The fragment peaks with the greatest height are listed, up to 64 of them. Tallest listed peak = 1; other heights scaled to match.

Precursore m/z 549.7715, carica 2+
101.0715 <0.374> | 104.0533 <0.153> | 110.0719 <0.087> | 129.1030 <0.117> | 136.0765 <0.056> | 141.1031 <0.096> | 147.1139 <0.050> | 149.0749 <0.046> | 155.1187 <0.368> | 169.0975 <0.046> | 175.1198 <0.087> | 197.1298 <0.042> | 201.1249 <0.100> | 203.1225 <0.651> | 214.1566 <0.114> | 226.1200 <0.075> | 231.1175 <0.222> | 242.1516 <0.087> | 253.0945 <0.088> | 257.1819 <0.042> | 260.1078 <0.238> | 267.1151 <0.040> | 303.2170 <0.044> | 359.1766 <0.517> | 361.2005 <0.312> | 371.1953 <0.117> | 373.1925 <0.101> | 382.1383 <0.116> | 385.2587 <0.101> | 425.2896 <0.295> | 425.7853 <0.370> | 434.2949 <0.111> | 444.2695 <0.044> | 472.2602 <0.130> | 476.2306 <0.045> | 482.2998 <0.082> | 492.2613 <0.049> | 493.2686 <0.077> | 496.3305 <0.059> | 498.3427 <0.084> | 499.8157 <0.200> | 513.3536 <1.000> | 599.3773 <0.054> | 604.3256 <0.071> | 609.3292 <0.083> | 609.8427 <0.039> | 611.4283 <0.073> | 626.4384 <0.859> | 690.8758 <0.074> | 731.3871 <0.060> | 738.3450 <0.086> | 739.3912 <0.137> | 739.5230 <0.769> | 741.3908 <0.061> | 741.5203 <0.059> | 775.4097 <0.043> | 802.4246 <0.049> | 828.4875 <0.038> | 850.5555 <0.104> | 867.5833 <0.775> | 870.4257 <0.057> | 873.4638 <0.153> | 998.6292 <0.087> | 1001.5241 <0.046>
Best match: DLEHKDWR
ID confidence: 90%
Alternative assignments: none
Mods: none; Chemical formula: C48H71N15O15; Calculated monoisotopic mass: 1097.5254 Da; Bond coverage: 7 of 7; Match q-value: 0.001; Measured neutral mass: 1097.528 Da; Specificity: one end was not made by the enzyme; Residues the ladder does not order: none
Peak identities: 361.2005 y_2 | 371.1953 y_5^2 | 201.1249 a_2 | 175.1198 y_1 | 110.0719 Imm-H | 738.3450 b_6 | 604.3256 y_4 | 741.3908 y_5 | 870.4257 y_6 | 492.2613 y_7^2 | 476.2306 y_3

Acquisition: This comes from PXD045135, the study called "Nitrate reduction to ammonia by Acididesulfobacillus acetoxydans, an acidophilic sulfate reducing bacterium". The sample material stems from Acididesulfobacillus acetoxydans. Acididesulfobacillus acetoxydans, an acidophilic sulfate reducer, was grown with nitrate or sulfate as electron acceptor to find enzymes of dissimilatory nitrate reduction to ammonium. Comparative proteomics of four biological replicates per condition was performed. The sample: strain: DSM 29876; material: cells; medium: anoxic basal medium with glycerol and yeast extract; time: mid-exponential phase; treatment: nitrate as electron acceptor (20 mM nitrate). Protease: trypsin. Fragmentation by HCD; spectra measured on Orbitrap Exploris 480.